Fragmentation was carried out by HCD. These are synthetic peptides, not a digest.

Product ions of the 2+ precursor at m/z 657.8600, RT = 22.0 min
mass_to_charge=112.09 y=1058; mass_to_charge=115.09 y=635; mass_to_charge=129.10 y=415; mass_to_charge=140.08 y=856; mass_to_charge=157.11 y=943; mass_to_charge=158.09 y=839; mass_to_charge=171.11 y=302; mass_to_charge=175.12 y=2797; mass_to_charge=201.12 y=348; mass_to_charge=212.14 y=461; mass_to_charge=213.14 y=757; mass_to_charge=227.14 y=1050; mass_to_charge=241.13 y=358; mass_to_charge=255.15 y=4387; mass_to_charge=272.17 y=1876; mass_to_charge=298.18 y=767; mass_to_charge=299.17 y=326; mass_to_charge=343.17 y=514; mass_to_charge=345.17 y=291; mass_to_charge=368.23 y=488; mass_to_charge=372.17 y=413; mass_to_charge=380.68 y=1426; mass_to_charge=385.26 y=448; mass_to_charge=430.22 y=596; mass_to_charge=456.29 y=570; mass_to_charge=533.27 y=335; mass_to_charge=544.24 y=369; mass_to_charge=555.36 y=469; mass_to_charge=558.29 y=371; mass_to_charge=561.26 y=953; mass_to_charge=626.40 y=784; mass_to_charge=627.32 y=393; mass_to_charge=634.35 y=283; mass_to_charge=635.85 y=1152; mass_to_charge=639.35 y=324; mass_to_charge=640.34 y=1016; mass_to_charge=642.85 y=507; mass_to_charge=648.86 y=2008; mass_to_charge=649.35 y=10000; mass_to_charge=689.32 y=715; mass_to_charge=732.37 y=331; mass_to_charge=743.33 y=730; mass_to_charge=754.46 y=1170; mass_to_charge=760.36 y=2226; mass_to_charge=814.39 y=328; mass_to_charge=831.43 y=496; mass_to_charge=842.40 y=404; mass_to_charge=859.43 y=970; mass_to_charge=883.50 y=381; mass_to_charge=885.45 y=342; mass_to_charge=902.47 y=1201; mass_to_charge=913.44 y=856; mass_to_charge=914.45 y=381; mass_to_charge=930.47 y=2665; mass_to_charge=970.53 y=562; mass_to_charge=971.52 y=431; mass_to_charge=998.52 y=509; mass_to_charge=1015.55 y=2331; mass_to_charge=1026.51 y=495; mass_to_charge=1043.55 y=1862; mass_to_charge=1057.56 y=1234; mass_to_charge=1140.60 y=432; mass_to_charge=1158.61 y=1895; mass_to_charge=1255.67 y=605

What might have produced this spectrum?
RTSSEQAVALPR (high)

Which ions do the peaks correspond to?
175.12: y1+ | 272.17: y2+ | 385.26: y3+ | 456.29: y4+ | 555.36: y5+ | 626.40: y6+ | 754.46: y7+ | 883.50: y8+ | 970.53: y9+ | 1057.56: y10+ | 1158.61: y11+ | 561.26: b5+ | 689.32: b6+ | 345.17: b6++ | 760.36: b7+ | 380.68: b7++ | 859.43: b8+ | 430.22: b8++ | 930.47: b9+ | 1043.55: b10+ | 1140.60: b11+ | 157.11: y1-H2O+ | 158.09: y1-NH3+ | 255.15: y2-NH3+ | 368.23: y3-NH3+ | 241.13: b2-NH3+ | 544.24: b5-NH3+ | 743.33: b7-NH3+ | 372.17: b7-NH3++ | 842.40: b8-NH3+ | 913.44: b9-NH3+ | 1026.51: b10-NH3+ | 533.27: a5+ | 732.37: a7+ | 831.43: a8+ | 902.47: a9+ | 1015.55: a10+ | 648.86: prec-H2O++ | 649.35: prec-NH3++ | 171.11: internal AV | 299.17: internal QAV | 112.09: immonium R-NH3

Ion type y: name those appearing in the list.
y1, y2, y3, y4, y5, y6, y7, y8, y9, y10 and y11.

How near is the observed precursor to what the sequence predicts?
The expected m/z is 657.8599, making the error +0.2 ppm.